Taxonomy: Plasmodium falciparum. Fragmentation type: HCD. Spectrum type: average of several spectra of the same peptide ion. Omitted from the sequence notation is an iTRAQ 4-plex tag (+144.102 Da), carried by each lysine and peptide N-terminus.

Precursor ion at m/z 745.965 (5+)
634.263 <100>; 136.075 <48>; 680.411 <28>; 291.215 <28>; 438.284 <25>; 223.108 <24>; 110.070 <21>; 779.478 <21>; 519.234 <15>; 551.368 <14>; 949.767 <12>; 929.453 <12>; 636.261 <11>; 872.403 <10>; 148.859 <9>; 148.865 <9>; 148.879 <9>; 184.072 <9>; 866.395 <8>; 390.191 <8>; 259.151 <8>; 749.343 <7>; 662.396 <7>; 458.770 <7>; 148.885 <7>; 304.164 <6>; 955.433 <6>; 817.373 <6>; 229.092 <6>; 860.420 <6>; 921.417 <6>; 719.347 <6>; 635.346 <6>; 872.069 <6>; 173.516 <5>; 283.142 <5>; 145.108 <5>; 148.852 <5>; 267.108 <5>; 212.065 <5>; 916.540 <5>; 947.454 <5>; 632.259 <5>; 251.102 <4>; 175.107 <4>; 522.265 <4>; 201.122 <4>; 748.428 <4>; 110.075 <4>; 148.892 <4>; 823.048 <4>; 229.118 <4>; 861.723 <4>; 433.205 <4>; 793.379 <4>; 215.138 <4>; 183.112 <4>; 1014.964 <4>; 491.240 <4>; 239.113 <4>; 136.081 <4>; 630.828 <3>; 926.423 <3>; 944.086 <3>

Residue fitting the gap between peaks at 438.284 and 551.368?
Gap of 113.084 observed, consistent with residue mass 113.084 for leucine or isoleucine (L/I).

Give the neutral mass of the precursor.
3724.789 Da, calculated as (m/z − 1.00728) × 5.

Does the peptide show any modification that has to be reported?
The answer is no.

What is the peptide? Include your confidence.
NMEDLLSYFKEHTNNNNNNDNHVELFK (99%)

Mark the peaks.
291.22 → y1 +K
438.28 → y2 +F
551.37 → y3 +L
680.41 → y4 +E
779.48 → y5 +V
916.54 → y6 +H
458.77 → y6 2+
259.15 → b1 +N
390.19 → b2 +M
519.23 → b3 +E
634.26 → b4 +D
860.42 → b6 +LL
947.45 → b7 +S
823.05 → b18 3+
662.40 → y4-H2O
929.45 → b7-H2O
491.24 → a3
183.11 → internal-LS-H2O
201.12 → internal-LS
223.11 → internal-SY-CO
229.09 → internal-NN
229.12 → internal-DL
239.11 → internal-HT
251.10 → internal-SY
267.11 → internal-EH
110.07 → imm. H
136.08 → imm. Y
145.11 → cleaved tag

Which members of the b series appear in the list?
b1, b2, b3, b4, b6, b7 and b18.

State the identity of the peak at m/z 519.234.
Ion b3 is the peak at m/z 519.234: the first 3 residues (NME), charge 1+.

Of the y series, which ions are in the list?
y1, y2, y3, y4, y5 and y6.